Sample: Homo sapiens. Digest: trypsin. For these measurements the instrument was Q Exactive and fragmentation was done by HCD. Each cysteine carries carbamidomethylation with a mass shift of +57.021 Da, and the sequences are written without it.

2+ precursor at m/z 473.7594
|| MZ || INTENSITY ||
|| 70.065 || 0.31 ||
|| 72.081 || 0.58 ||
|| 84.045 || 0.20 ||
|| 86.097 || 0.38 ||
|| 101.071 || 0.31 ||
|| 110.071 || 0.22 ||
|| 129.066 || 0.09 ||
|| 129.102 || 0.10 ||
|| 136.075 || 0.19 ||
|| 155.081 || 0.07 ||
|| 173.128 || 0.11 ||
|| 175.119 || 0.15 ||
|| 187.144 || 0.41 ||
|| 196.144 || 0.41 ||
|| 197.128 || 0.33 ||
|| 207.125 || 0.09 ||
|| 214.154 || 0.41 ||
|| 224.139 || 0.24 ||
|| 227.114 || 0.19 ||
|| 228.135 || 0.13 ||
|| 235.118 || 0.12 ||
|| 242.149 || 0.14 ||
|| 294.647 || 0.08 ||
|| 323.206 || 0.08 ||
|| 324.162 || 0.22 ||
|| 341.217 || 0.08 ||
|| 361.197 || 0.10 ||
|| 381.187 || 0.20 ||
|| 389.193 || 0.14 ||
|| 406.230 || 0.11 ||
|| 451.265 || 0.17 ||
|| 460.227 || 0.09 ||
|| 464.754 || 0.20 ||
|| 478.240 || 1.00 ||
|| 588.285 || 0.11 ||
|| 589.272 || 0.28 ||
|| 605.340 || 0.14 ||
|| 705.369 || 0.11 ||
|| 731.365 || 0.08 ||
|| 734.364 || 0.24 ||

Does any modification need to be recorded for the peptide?
No.

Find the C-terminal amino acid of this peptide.
It is alanine (A).

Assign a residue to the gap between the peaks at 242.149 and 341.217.
Spacing 99.068 -> valine (V), residue mass 99.068.

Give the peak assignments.
227.114  y2 +HA
381.187  y4 +GP
478.240  y5 +P
705.369  y7 +VQ
242.149  b2 +QL
341.217  b3 +V
589.272  y6-NH3
224.139  b2-H2O
323.206  b3-H2O
451.265  b4-H2O
605.340  b6-H2O
101.071  a1
214.154  a2
464.754  parent-H2O++
155.081  internal-PG
207.125  internal-PH-CO
228.135  internal-VQ
235.118  internal-PH
389.193  internal-PGPH
70.065  P immonium
72.081  V immonium
84.045  Q-NH3 immonium
86.097  L/I immonium
110.071  H immonium

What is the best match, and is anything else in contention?
QLVQPGPHA
Certainty: 99%
Competing matches: none found

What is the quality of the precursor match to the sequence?
The computed m/z is 473.7589; the error is therefore +1.1 ppm.

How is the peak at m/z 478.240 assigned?
Peak m/z 478.240 -> y5: the last 5 residues (PGPHA), charge 1+.